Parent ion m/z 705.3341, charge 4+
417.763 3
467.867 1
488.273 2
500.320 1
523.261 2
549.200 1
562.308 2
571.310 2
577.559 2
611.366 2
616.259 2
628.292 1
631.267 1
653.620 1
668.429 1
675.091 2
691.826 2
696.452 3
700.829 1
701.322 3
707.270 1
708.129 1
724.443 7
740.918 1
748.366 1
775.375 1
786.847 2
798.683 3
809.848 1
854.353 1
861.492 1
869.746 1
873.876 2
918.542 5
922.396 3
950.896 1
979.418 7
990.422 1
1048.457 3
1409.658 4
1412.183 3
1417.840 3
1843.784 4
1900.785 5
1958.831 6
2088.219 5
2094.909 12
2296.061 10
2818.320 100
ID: (+57.02)-RVLGQLHGGPSSC(+57.02)SATGTNRSDQYGR (0.30)
Fragment ions:
488.273	b(9)++
523.261	y(4)
571.310	b(11)-H2O++
611.366	b(5)
696.452	a(6)
700.829	precursor-H2O++++
724.443	b(6)
786.847	y(14)++
861.492	b(7)
873.876	y(16)++
918.542	b(8)
922.396	y(17)++
950.896	y(18)++
979.418	y(19)++
1409.658	precursor++
1843.784	y(17)
1900.785	y(18)
2094.909	y(20)
2296.061	b(22)
2818.320	precursor

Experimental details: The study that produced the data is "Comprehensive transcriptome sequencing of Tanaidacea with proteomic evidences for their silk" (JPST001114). The sample material stems from Zeuxo ezoensis. Sample conditions: run type: blank. The peptides come from proteins digested with trypsin. Instrument used: timsTOF Pro.